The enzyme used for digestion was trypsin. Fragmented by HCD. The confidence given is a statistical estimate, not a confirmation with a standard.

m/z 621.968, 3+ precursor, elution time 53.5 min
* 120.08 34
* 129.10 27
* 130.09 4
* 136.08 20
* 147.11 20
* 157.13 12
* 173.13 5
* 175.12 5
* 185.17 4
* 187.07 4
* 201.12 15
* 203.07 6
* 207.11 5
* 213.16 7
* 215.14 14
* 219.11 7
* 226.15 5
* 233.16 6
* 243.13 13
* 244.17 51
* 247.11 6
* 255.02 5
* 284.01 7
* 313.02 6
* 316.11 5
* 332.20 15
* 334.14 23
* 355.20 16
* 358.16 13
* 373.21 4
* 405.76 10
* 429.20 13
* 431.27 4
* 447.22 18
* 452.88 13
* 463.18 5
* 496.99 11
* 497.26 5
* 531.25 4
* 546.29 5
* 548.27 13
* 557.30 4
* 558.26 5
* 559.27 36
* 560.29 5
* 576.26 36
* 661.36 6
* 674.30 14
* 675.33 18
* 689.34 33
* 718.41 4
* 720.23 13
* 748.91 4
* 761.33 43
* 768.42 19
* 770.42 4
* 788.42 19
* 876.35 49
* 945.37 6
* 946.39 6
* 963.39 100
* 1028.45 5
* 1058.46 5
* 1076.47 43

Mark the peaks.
[(120.08, "immonium F"), (129.10, "y1-H2O"), (130.09, "y1-NH3"), (147.11, "y1"), (173.13, "internal IS-CO"), (185.17, "internal IV-CO"), (187.07, "internal DA"), (201.12, "internal IS"), (203.07, "internal SD"), (213.16, "internal IV"), (215.14, "a2"), (219.11, "internal AF"), (226.15, "y2-H2O"), (243.13, "b2"), (244.17, "y2"), (316.11, "internal EDA"), (332.20, "internal AFI"), (334.14, "internal DAF"), (355.20, "y3-H2O"), (358.16, "b3"), (373.21, "y3"), (429.20, "b4"), (447.22, "internal DAFI"), (463.18, "internal EDAF"), (548.27, "a5"), (559.27, "y5"), (576.26, "b5"), (661.36, "a6"), (674.30, "y6"), (689.34, "b6"), (761.33, "y7"), (788.42, "b7"), (876.35, "y8"), (945.37, "y9-H2O"), (963.39, "y9"), (1058.46, "y10-H2O"), (1076.47, "y10")]

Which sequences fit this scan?
LEDAFIVISDSDGEEPK - 0.99